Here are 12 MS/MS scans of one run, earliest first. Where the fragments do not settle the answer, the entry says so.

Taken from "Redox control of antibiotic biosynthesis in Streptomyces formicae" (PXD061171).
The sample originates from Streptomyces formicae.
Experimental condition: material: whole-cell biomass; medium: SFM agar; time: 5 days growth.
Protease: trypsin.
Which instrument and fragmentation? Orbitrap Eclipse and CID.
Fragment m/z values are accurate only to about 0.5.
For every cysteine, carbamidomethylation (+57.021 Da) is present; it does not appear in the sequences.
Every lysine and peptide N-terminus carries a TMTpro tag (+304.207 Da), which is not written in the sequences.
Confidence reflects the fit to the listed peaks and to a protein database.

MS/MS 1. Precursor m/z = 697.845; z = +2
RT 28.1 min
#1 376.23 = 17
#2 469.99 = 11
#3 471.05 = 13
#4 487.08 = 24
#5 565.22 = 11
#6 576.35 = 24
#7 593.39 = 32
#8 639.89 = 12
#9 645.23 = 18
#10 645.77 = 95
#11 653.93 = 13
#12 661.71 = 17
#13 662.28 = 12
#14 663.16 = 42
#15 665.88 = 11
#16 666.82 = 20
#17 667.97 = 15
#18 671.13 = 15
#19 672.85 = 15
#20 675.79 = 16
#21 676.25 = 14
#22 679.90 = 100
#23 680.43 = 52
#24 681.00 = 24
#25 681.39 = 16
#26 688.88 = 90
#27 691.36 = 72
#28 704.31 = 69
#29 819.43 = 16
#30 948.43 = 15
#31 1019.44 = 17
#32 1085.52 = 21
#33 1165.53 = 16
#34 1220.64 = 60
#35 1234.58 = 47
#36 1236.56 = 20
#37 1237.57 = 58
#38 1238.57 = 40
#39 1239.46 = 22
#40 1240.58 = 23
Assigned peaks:
- y7, 704.31
- y8 +D, 819.43
- y9 +E, 948.43
- y10 +A, 1019.44
- b1 +A, 376.23
- b3 +AE, 576.35
- b4 +D, 691.36
- b10, 1220.64
- precursor-H2O++, 688.88
Peptide candidates: {"AAEDGSAAQDR": "99%"}
Mods: only the fixed ones
Formula: C49[13C]7H92N16[15N]2O23
Share of listed intensity explained: 31%

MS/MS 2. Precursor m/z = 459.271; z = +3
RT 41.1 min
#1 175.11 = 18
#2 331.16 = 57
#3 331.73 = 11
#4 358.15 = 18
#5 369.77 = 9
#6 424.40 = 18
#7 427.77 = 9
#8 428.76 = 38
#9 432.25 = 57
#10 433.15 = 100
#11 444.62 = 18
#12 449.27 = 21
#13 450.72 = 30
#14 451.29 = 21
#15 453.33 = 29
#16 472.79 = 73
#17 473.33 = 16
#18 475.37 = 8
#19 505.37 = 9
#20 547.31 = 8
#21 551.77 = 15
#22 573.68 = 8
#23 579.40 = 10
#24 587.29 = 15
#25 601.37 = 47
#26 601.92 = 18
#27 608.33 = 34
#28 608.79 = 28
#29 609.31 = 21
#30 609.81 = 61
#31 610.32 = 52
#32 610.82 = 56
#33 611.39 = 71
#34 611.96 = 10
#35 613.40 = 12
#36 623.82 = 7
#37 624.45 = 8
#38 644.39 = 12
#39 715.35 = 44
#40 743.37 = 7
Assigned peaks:
- y1 +R, 175.11
- y4 +GTV, 432.25
- y5 +D, 547.31
- y7 +PA, 715.35
- b2 +SL, 505.37
- b3++ +R, 331.16
- b6++ +PAD, 472.79
- b8++ +GT, 551.77
- b9++ +V, 601.37
- b3-NH3, 644.39
- y7++ or y3-NH3, 358.15
- precursor-H2O+++, 453.33
Peptide candidates: {"SLRPADGTVR": "99%"}
Mods: only the fixed ones
Formula: C52[13C]7H103N17[15N]2O18
Share of listed intensity explained: 35%

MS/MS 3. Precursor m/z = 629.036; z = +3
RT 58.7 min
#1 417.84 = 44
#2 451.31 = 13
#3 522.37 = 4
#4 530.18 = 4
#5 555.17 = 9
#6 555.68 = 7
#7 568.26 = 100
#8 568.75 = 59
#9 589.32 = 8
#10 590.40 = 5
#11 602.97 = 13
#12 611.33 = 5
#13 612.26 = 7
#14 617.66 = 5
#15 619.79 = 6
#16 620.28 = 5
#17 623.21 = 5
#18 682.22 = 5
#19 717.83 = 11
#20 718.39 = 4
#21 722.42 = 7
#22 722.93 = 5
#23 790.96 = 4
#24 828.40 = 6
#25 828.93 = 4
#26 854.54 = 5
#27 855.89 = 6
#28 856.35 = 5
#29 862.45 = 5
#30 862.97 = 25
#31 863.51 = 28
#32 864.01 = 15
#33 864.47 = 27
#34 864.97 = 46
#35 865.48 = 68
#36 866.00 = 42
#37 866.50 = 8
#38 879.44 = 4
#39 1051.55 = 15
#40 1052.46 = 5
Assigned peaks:
- y4++, 417.84
- y9++, 722.42
- b2 +HF, 589.32
- b6, 1051.55
- b3-H2O, 718.39
- precursor-H2O+++, 623.21
- b6 M+1, 1052.46
Peptide candidates: {"HFFTVDQVKR": "90%"}
Mods: only the fixed ones
Formula: C75[13C]14H139N19[15N]4O21
Share of listed intensity explained: 13%

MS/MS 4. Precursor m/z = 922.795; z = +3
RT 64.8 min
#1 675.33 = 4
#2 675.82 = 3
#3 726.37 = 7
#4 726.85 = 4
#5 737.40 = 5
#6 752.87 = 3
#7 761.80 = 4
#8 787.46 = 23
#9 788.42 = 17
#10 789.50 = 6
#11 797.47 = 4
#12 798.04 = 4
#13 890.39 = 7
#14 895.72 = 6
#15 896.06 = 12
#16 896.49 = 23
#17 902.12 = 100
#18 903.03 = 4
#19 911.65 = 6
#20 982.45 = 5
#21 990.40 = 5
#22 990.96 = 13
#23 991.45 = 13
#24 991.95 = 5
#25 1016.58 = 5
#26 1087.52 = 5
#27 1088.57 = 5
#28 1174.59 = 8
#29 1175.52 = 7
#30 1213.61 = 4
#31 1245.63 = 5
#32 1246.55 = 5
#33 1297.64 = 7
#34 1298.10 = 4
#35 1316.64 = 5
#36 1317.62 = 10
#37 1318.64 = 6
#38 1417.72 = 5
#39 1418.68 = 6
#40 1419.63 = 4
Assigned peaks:
- y7, 787.46
- y10 +GQD, 1087.52
- y11 +S, 1174.59
- y12 +A, 1245.63
- y13 +A, 1316.64
- y14 +T, 1417.72
- b4, 737.40
- b9++, 675.33
- b16++, 990.96
- y11 M+1, 1175.52
- y12 M+1, 1246.55
Peptide candidates: {"AVM[Oxidation]DVVYNHTAASGQDPTSVLDR": "90%"}
Mods: oxidation on M3
Formula: C111[13C]7H189N31[15N]2O41S
Share of listed intensity explained: 22%

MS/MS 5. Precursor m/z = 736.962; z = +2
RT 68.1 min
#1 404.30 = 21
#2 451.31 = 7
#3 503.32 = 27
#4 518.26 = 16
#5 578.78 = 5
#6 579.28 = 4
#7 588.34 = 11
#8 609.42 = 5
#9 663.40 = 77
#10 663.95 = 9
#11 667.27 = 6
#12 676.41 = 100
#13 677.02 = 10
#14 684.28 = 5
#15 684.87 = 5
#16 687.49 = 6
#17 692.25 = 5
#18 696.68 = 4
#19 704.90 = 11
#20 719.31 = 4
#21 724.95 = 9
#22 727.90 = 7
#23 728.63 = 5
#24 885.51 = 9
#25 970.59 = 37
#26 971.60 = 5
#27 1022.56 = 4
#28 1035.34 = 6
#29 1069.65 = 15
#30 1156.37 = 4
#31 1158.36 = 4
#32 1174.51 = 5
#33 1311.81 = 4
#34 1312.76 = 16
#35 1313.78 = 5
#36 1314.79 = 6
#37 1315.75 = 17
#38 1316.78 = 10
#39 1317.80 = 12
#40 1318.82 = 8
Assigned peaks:
- y1 +K, 451.31
- y2 +H, 588.34
- y3 +V, 687.49
- y5 +PW, 970.59
- y6 +V, 1069.65
- b1 +V, 404.30
- b2 +V, 503.32
- b5 +PWV, 885.51
- b6 +H, 1022.56
- precursor-H2O++, 727.90
- y5 M+1, 971.60
Peptide candidates: {"VVPWVHK": "95%"}
Mods: only the fixed ones
Formula: C59[13C]14H115N13[15N]4O14
Share of listed intensity explained: 28%

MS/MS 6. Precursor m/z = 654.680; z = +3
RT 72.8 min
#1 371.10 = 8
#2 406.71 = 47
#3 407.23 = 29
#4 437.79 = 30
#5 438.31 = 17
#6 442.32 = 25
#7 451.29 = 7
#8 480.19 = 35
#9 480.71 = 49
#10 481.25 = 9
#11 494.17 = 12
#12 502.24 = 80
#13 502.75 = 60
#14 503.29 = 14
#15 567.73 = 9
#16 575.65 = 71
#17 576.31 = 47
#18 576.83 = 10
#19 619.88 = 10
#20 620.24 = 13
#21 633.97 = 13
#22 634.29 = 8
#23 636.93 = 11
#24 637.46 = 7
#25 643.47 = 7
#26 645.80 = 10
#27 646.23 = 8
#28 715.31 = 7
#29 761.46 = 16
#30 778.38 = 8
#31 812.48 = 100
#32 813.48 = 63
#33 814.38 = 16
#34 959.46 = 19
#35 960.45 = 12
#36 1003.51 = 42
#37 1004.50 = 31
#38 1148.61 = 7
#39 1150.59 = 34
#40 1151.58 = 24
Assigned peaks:
- y4, 442.32
- y7 +GTD, 715.31
- y8 +P, 812.48
- y8++, 406.71
- y9 +F, 959.46
- y9++, 480.71
- b5, 761.46
- b6++ +L, 437.79
- b7 +E, 1003.51
- b7++, 502.24
- b8 +F, 1150.59
- b8++, 575.65
- y8 M+1, 813.48
- y9 M+1, 960.45
- b7 M+1, 1004.50
- b8 M+1, 1151.58
Peptide candidates: {"GAVDNLEFPGTDPAVR": "90%"}
Mods: only the fixed ones
Formula: C80[13C]7H137N21[15N]2O28
Share of listed intensity explained: 63%

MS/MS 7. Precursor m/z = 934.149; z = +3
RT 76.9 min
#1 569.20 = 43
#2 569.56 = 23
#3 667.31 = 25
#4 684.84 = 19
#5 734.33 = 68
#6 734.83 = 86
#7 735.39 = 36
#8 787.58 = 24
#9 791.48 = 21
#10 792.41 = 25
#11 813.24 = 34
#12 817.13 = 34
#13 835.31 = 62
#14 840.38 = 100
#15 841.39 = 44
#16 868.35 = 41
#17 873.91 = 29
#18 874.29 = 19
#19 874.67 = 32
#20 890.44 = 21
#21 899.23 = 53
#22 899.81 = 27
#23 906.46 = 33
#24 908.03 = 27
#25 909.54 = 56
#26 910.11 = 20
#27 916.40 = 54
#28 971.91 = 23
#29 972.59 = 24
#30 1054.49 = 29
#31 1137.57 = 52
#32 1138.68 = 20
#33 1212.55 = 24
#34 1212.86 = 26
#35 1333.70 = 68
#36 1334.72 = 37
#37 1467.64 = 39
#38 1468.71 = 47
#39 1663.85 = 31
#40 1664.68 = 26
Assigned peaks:
- y8, 840.38
- y11 +PTV, 1137.57
- y11++, 569.20
- y13 +PV, 1333.70
- y13++, 667.31
- y17++, 873.91
- b5, 868.35
- b7 +GE, 1054.49
- b10++ +GEQ, 684.84
- b11 +V, 1467.64
- b13 +PV, 1663.85
- b16-H2O++, 971.91
- a9 or b21-H2O++, 1212.55
- y8 M+1, 841.39
- y11 M+1, 1138.68
- y13 M+1, 1334.72
- b13 M+1, 1664.68
Peptide candidates: {"AIESYGEGEQVPVPTVPDPDGIAR": "90%"}
Mods: only the fixed ones
Formula: C117[13C]7H195N29[15N]2O42
Share of listed intensity explained: 43%

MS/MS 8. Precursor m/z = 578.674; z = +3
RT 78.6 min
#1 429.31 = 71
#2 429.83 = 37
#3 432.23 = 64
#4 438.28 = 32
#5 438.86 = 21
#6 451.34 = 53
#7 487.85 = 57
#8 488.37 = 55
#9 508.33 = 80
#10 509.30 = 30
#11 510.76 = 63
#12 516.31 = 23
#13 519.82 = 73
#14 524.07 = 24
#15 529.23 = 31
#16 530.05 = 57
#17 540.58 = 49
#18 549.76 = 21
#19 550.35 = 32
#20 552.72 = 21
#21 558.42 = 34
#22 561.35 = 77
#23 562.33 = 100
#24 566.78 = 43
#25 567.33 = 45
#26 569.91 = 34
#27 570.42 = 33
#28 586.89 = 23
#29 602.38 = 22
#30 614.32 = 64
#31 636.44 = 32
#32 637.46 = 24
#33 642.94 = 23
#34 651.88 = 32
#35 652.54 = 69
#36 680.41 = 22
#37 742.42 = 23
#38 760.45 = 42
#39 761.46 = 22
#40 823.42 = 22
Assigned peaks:
- y4, 432.23
- y6 +GL, 602.38
- y8 +GT, 760.45
- b7++, 487.85
- b9++ +GT, 567.33
- b11++ +GL, 651.88
- b12++ +G, 680.41
- b11-H2O++, 642.94
- y11++ or b8++, 516.31
- y8 M+1, 761.46
Peptide candidates: {"VLSVTAVGTGLGEAR": "90%"}
Mods: only the fixed ones
Formula: C69[13C]7H133N19[15N]2O24
Share of listed intensity explained: 21%

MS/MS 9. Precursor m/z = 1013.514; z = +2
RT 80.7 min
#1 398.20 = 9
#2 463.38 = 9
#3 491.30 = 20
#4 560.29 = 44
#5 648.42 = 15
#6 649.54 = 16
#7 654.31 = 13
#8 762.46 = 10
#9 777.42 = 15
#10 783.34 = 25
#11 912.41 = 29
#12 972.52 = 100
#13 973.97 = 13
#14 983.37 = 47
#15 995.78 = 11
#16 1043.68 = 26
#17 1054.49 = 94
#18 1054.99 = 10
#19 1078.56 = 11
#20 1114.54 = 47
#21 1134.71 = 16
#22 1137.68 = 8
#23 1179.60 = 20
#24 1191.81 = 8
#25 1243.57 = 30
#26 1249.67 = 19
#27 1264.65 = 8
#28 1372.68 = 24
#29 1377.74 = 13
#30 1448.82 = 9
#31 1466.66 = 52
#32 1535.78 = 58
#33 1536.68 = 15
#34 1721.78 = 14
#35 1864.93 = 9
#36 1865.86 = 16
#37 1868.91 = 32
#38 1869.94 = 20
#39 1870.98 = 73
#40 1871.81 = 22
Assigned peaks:
- y6, 560.29
- y8 +SD, 762.46
- y10 +PL, 972.52
- y11 +A, 1043.68
- y12 +A, 1114.54
- y13 +E, 1243.57
- y14 +E, 1372.68
- y15 +Y, 1535.78
- b1 +W, 491.30
- b2 +Y, 654.31
- b3 +E, 783.34
- b4 +E, 912.41
- b5 +A, 983.37
- b6 +A, 1054.49
- b8 +PL, 1264.65
- b10 +SD, 1466.66
- b10-H2O, 1448.82
- a1, 463.38
- y15 M+1, 1536.68
Peptide candidates: {"WYEEAAPLSDSLGAGR": "99%"}
Mods: only the fixed ones
Formula: C84[13C]7H137N21[15N]2O29
Share of listed intensity explained: 64%

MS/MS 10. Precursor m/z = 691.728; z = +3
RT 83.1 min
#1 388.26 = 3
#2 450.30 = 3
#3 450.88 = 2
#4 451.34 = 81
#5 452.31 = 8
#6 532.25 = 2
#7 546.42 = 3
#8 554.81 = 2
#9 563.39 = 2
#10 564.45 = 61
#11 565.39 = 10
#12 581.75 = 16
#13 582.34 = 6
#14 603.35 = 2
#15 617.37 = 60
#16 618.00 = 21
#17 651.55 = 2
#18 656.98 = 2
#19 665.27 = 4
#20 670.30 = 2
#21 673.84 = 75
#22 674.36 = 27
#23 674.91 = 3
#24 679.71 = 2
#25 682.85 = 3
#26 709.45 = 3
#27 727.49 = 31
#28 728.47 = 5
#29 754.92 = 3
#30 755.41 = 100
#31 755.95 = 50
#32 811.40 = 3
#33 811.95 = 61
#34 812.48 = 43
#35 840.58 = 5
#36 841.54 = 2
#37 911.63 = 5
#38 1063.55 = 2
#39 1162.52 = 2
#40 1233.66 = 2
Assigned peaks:
- y1 +K, 451.34
- y2 +L, 564.45
- y3 +Y, 727.49
- y4 +L, 840.58
- y5 +A, 911.63
- y7++ +DV, 563.39
- b3 +GQL, 603.35
- b7, 1063.55
- b8 +V, 1162.52
- b8++, 581.75
- b9 +A, 1233.66
- b9++, 617.37
- b10++ +L, 673.84
- b11++ +Y, 755.41
- b12++ +L, 811.95
- y2-H2O, 546.42
- y3-H2O, 709.45
- y1 M+1, 452.31
- y2 M+1, 565.39
- y3 M+1, 728.47
- y4 M+1, 841.54
Peptide candidates: {"GQLEESDVALYLK": "99%"}
Mods: only the fixed ones
Formula: C81[13C]14H155N17[15N]4O29
Share of listed intensity explained: 75%

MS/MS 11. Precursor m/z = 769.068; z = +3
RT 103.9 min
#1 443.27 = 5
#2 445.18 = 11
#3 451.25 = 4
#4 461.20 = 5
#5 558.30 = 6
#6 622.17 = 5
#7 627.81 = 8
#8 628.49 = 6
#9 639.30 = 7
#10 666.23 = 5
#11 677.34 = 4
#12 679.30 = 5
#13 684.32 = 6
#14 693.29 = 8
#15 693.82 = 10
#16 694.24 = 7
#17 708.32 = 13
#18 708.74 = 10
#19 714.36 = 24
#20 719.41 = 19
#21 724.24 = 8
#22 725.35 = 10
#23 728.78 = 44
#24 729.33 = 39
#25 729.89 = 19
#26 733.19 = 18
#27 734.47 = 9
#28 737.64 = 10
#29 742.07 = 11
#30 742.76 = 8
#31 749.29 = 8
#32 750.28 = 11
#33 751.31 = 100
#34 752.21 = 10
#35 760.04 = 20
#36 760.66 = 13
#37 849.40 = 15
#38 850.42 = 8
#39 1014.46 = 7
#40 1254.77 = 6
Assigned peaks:
- y8, 849.40
- b10++, 693.82
- b11++ +A, 728.78
- y6-H2O, 677.34
- b9-H2O, 1254.77
- b9-H2O++, 627.81
- b10-H2O++, 684.32
- y8 M+1, 850.42
Peptide candidates: {"NNGPELLTELAGPEEGTLF": "60%"}

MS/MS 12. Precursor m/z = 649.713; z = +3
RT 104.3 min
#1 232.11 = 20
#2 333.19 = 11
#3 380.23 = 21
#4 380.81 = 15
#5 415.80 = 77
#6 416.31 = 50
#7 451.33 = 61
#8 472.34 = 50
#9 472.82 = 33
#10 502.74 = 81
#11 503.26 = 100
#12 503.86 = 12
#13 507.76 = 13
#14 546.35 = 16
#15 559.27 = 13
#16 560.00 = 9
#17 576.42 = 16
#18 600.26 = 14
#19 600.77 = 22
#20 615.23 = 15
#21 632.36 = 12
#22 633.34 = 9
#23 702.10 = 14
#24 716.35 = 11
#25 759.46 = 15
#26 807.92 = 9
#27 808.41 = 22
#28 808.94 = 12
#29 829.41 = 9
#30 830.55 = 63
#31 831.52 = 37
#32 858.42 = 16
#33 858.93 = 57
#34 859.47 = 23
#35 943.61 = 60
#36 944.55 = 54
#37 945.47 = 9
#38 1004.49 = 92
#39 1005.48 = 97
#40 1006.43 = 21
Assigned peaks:
- y2 +GR, 232.11
- y3 +T, 333.19
- y5 +NV, 546.35
- y9, 1004.49
- y9++, 502.74
- y10++ +L, 559.27
- y13++ +ELA, 716.35
- b4, 759.46
- b5 +A, 830.55
- b5++, 415.80
- b6 +L, 943.61
- b12++, 808.41
- b13++ +T, 858.93
- b5 M+1, 831.52
Peptide candidates: {"VLELALPDFVNVTGR": "99%"}
Mods: only the fixed ones
Formula: C83[13C]7H148N20[15N]2O25
Share of listed intensity explained: 44%